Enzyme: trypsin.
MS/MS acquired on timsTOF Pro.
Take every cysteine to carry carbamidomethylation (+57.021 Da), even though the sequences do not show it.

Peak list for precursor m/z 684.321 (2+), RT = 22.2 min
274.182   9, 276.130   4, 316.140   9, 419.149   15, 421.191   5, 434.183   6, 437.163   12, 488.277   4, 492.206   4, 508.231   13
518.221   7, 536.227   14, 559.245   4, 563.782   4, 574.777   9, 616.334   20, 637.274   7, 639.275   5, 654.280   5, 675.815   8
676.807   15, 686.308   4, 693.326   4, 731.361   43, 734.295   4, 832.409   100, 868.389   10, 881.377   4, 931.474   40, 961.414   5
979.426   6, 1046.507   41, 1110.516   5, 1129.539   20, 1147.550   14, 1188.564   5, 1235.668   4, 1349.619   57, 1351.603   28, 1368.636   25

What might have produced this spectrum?
1. GYTDVTDQVDVR [99%]

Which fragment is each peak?
y2 = 274.182, y4 = 488.277, y5 = 616.334, y6 = 731.361, y7 = 832.409, y8 = 931.474, y9 = 1046.507, y10 = 1147.550, b4 = 437.163, b5 = 536.227, b6 = 637.274, b9 = 979.426, y10-H2O = 1129.539, b4-H2O = 419.149, b5-H2O = 518.221, b7-H2O = 734.295, b9-H2O = 961.414, a5 = 508.231, parent-NH3^2 = 675.815

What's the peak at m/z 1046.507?
m/z 1046.507 is labelled y9, which refers to the last 9 residues (DVTDQVDVR), charge 1+.

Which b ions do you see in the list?
b4, b5, b6 and b9.

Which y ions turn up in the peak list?
y2, y4, y5, y6, y7, y8, y9 and y10.

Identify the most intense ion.
For m/z 832.409, the assignment is y7: the last 7 residues (TDQVDVR), charge 1+.